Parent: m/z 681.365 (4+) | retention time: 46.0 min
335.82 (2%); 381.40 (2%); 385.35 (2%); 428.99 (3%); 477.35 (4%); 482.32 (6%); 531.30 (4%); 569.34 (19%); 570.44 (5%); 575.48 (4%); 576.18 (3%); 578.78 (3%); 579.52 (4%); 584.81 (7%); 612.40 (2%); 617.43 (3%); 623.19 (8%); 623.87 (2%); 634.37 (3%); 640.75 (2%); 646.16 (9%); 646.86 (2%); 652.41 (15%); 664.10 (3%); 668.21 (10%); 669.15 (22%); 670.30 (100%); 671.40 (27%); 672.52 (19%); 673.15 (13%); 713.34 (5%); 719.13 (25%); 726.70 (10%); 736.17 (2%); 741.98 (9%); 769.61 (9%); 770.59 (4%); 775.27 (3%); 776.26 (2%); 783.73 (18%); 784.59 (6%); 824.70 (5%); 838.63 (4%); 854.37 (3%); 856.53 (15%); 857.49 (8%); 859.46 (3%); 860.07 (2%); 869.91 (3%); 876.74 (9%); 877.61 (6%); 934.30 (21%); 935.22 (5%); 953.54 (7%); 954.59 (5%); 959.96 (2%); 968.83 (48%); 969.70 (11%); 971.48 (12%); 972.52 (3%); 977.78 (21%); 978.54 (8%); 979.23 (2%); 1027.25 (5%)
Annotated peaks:
482.32,y4
569.34,y5
570.44,y5 iso1
652.41,y6-H2O or b18^3
669.15,b13^2
670.30,y6
671.40,y6 iso1
719.13,b20^3
726.70,b14^2
783.73,b15^2
856.53,y8
857.49,y8 iso1
876.74,b16^2
934.30,b17^2
953.54,y9-H2O
968.83,b18-H2O^2
971.48,y9
972.52,y9 iso1
977.78,b18^2
1027.25,b19^2
Rank 1: GSALGKQLNLKLLDNWDSVTSTFSK
Probability correct: 0.99
Mods: none; Elemental formula: C121H196N32O39; Explained intensity: 65%; Bonds covered: 9 of 24; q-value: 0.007; Source protein: Apolipoprotein A-I (APOA1, P02647); Residues: 59-83; Observed mass: 2721.431 Da; Stretches of unproven order: G1-L13, T22-K25

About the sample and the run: Taxon: Homo sapiens. Proteins were cut into peptides with Glu-C. Mass spectrometer: Orbitrap Fusion Lumos. Fragmentation method: CID. Fragment tolerance: 0.5 m/z.